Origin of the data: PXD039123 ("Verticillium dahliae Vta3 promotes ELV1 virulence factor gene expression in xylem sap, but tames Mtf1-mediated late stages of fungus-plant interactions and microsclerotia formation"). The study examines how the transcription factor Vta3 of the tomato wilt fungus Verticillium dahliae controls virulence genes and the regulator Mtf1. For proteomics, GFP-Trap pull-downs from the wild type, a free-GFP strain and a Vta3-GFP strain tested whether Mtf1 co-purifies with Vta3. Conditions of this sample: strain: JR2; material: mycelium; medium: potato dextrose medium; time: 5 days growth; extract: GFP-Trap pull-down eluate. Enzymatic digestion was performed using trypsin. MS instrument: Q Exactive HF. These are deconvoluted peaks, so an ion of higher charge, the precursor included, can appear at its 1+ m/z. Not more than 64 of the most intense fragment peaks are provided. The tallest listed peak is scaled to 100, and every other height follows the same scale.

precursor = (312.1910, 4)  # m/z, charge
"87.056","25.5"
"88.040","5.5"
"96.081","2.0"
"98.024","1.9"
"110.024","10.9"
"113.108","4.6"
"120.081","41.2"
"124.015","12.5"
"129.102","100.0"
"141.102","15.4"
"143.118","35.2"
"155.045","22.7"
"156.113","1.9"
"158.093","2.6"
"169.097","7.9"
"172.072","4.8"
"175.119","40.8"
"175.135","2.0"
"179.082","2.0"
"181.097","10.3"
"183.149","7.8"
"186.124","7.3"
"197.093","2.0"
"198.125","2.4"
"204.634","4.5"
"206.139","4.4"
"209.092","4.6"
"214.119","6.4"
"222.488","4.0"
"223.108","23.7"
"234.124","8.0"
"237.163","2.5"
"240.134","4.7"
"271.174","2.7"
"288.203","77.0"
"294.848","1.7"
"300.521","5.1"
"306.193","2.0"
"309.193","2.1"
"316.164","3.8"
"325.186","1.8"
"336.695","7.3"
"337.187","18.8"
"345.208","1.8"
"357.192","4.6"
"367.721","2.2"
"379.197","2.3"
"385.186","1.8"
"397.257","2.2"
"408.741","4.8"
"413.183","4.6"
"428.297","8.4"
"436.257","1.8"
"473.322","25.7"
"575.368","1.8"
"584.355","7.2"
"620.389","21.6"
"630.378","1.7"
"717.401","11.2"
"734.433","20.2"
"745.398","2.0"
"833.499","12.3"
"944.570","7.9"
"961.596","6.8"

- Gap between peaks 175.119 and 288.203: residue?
  Peak-to-peak difference 113.084; matches leucine or isoleucine (L/I), residue mass 113.084.

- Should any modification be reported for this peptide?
  Yes, it has carbamidomethylation on K8.

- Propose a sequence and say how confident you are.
  NGIKVNFK[Carbamidomethyl]IR (very likely, 90%)

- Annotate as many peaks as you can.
  87.056 → a1
120.081 → F immonium
155.045 → b2-17
158.093 → y1-17
172.072 → b2
175.119 → y1
186.124 → int(VN-28)
198.125 → b4-18^2+
214.119 → int(VN)
237.163 → y3^2+
271.174 → y2-17
288.203 → y2
367.721 → y5^2+
408.741 → y6-17^2+
473.322 → y3
620.389 → y4
717.401 → y5-17
734.433 → y5
833.499 → y6
944.570 → y7-17
961.596 → y7

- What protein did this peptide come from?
  Green fluorescent protein (GFP, P42212, Aequorea victoria), residues 159 to 168.